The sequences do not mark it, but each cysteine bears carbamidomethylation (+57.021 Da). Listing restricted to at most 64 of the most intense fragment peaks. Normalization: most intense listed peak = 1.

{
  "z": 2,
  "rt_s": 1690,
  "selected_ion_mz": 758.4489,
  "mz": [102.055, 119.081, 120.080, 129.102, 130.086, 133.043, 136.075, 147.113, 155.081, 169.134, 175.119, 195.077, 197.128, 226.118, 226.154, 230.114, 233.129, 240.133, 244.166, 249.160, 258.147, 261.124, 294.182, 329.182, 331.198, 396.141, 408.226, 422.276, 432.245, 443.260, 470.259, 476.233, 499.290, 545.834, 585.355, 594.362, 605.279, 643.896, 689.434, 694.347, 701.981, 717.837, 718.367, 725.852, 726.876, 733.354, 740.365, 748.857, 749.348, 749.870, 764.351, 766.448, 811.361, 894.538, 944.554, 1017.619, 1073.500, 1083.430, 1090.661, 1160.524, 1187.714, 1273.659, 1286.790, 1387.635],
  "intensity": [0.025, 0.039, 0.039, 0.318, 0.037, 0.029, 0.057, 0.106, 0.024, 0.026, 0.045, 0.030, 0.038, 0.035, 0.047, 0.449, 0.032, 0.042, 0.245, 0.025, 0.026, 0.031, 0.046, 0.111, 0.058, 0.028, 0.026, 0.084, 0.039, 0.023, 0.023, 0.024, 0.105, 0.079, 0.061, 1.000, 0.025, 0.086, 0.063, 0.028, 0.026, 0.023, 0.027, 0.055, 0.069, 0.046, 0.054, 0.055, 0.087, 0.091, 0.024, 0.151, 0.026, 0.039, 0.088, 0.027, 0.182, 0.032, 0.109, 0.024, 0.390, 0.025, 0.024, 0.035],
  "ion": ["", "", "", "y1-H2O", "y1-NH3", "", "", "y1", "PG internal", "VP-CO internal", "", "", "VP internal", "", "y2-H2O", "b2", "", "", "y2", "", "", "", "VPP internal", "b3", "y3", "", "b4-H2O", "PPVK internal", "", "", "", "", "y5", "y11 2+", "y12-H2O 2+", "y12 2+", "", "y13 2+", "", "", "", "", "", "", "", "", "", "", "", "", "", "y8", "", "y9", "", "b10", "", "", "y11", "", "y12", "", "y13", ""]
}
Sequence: TQVPPVKPGIPASPK
How sure: 99%
Other possibilities: n/a
Modified residues: none | Molecular formula: C70H118N18O19 | Error: +0.8 ppm | Share of listed intensity explained: 69% | Bonds covered: 9 of 14 | Measured neutral mass: 1514.883 Da | Order not shown by the fragments: T1-Q2, P5-V6, P8-I10, P11-A12

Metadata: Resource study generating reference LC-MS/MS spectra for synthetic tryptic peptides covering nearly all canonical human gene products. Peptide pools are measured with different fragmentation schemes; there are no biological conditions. Sample details: run type: standard. The technique used to fragment the peptides was HCD. The peptides are synthetic standards.